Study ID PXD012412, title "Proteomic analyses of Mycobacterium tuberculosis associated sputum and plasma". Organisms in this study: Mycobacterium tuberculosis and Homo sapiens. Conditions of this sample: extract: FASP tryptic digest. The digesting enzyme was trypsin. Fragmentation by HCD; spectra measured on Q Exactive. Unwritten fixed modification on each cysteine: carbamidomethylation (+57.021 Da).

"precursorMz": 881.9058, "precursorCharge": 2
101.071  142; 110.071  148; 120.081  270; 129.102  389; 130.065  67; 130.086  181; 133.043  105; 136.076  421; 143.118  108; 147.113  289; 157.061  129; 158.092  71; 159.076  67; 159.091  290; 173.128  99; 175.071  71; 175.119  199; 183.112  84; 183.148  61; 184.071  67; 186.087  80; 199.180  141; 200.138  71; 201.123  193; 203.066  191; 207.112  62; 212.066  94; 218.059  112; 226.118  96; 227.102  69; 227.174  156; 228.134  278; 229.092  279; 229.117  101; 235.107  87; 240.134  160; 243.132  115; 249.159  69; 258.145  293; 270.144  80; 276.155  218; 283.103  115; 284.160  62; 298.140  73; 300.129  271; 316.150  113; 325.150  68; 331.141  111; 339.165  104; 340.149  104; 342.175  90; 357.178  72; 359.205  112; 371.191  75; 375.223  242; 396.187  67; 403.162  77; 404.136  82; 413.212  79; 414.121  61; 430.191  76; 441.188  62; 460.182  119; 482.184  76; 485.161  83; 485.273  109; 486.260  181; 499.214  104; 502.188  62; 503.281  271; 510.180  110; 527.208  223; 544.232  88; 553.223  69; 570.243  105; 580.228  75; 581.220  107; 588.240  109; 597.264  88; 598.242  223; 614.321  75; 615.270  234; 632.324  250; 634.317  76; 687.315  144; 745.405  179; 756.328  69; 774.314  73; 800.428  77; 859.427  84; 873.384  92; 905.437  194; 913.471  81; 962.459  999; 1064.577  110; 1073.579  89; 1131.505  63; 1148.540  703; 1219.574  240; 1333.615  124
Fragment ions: 147.11 = y1; 276.16 = y2; 375.22 = y3; 503.28 = y4; 632.32 = y5; 745.41 = y6; 905.44 = y7; 962.46 = y8; 1148.54 = y9; 1219.57 = y10; 1333.62 = y11; 203.07 = b2; 316.15 = b3; 430.19 = b4; 544.23 = b5; 615.27 = b6; 129.10 = y1-H2O; 130.09 = y1-NH3; 258.15 = y2-H2O; 485.27 = y4-H2O; 298.14 = b3-H2O; 527.21 = b5-NH3; 597.26 = b6-H2O; 598.24 = b6-NH3; 175.07 = a2; 873.38 = precursor-NH3++; 158.09 = int. NA-CO; 186.09 = int. NA; 200.14 = int. IN-CO; 201.12 = int. DI-CO; 218.06 = int. GC; 228.13 = int. IN; 229.09 = int. NN; 229.12 = int. DI; 243.13 = int. LE; 300.13 = int. NNA; 331.14 = int. GCL; 339.17 = int. EQV-H2O; 342.18 = int. INN; 357.18 = int. EQV; 371.19 = int. LEQ; 403.16 = int. CLE; 404.14 = int. WGC; 413.21 = int. INNA; 460.18 = int. GCLE; 101.07 = imm Q; 133.04 = imm C(cam); 159.09 = imm W
Candidates, best first:
- SDINNAWGCLEQVEK (very strong, 99%)
PTMs: only the fixed ones; Elemental formula: C74H115N21O27S; Theoretical neutral mass: 1761.7992 Da; Precursor mass error: -1.2 ppm; Explained intensity: 63%; Bonds covered: 13 of 14; Protein match: Alpha-actinin-1 (ACTN1, P12814); Measured neutral mass: 1761.797 Da; Peptide ends: one end was not made by the enzyme; Residues the ladder does not order: S1-D2